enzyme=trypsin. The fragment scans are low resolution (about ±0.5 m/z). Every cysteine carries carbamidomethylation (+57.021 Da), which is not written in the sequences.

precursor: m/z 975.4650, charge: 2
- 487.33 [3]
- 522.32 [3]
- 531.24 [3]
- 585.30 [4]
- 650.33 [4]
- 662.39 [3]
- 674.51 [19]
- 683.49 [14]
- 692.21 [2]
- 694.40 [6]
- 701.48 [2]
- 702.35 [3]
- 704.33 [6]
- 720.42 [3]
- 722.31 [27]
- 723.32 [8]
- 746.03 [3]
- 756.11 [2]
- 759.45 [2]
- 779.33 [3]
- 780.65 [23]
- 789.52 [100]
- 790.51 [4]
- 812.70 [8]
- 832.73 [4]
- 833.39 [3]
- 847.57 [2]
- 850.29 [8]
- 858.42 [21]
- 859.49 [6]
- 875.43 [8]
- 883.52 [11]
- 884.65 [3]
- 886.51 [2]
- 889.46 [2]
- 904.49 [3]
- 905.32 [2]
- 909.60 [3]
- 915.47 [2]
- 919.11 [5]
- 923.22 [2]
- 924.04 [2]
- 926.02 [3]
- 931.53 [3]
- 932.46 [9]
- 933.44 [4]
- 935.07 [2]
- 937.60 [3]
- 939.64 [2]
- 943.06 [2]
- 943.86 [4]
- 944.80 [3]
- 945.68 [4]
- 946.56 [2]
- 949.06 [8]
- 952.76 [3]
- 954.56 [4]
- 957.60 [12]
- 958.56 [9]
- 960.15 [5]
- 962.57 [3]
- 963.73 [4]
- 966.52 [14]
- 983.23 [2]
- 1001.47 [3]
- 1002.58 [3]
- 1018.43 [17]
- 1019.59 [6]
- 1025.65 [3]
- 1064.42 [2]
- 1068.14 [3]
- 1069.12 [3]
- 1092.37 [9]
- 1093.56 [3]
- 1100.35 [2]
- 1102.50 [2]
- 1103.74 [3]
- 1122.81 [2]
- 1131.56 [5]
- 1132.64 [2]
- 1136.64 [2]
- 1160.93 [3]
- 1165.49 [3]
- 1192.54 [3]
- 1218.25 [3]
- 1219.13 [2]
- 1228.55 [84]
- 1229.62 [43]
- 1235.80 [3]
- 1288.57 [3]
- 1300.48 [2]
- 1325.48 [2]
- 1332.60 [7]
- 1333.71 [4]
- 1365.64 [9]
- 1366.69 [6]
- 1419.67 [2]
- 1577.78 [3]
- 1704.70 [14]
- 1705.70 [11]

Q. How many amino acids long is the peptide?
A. Peptide length = 18 residues.

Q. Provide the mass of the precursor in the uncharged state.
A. 1948.915 Da, i.e. (m/z − 1.00728) × 2.

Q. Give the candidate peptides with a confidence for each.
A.
  LSGDPDHPICPVMLGDAR (prob. 0.99)

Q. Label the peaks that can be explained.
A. 531.24 [y5] | 585.30 [b6] | 662.39 [y6] | 674.51 [y12-H2O++] | 683.49 [y12++] | 704.33 [b7-H2O] | 722.31 [b7] | 723.32 [b7 isotope] | 789.52 [y14++] | 858.42 [y8] | 859.49 [y8 isotope] | 875.43 [y16++] | 932.46 [b9] | 933.44 [b9 isotope] | 966.52 [precursor-H2O++] | 1001.47 [y9-NH3] | 1018.43 [y9] | 1019.59 [y9 isotope] | 1064.42 [a10] | 1092.37 [b10] | 1093.56 [b10 isotope] | 1131.56 [y10] | 1132.64 [y10 isotope] | 1228.55 [y11] | 1229.62 [y11 isotope] | 1288.57 [b12] | 1365.64 [y12] | 1366.69 [y12 isotope] | 1419.67 [b13] | 1577.78 [y14] | 1704.70 [b16] | 1705.70 [b16 isotope]